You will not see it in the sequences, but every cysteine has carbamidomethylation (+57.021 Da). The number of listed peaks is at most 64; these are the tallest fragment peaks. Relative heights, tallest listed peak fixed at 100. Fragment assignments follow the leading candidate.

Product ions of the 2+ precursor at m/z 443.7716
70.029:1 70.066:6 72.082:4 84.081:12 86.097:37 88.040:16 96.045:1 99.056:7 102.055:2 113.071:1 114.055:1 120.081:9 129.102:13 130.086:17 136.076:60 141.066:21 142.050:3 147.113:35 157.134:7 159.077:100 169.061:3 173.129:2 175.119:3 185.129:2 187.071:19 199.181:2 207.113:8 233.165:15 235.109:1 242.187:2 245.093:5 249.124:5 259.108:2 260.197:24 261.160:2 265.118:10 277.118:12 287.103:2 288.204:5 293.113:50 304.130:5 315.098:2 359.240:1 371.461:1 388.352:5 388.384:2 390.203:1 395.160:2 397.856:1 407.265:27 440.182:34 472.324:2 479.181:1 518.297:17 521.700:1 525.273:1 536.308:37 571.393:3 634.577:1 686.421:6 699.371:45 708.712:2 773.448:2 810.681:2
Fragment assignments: y1 +R 175.119 | y2 +L 288.204 | y3 +A 359.240 | y4 +L 472.324 | y5 +V 571.393 | y6 +D 686.421 | y7 +S 773.448 | a2 173.129 | immonium V 72.082 | immonium L/I 86.097 | immonium D 88.040
Peptide: LSDVLALR
Certainty: 90%
Intensity explained: 11%; Backbone bonds with an ion: 7 of 7; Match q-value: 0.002; Source protein: HAMP domain protein (FUT82_15920, A0A0B7H301); Order not shown by the fragments: none

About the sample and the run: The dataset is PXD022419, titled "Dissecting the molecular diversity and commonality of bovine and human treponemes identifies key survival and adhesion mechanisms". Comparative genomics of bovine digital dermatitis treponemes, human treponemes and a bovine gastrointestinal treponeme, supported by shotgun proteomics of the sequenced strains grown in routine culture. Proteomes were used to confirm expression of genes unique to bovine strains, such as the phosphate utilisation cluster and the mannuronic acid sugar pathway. Experimental condition: organism: Treponema phagedenis; material: cell pellet. The proteins underwent trypsin digestion. MS instrument: Q Exactive.